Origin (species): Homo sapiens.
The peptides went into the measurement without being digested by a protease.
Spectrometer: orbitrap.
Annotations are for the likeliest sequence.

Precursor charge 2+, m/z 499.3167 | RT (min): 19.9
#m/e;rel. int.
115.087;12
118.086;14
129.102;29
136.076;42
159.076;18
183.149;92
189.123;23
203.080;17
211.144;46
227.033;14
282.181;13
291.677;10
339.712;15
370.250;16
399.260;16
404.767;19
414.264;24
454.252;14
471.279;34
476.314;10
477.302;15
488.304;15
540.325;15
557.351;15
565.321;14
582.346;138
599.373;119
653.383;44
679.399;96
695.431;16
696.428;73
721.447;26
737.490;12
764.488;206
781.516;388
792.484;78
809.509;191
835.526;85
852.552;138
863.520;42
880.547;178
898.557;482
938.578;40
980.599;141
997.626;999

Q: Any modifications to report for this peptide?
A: The answer is no.

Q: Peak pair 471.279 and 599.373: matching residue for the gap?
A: That is a gap of 128.094, so it matches lysine (K) (residue mass 128.095).

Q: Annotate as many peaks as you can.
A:
- 118.09: y_1 +V
- 189.12: y_2 +A
- 399.26: y_4 +PI
- 471.28: b_4
- 599.37: b_5 +K
- 696.43: b_6 +P
- 809.51: b_7 +I
- 880.55: b_8 +A
- 454.25: b_4-NH3
- 582.35: b_5-NH3
- 291.68: b_5-NH3++
- 679.40: b_6-NH3
- 339.71: b_6-H2O++
- 792.48: b_7-NH3
- 863.52: b_8-NH3
- 781.52: a_7
- 852.55: a_8
- 997.63: precursor
- 282.18: int. PIA

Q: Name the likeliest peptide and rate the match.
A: RRTGKPIAV
P(correct): 99%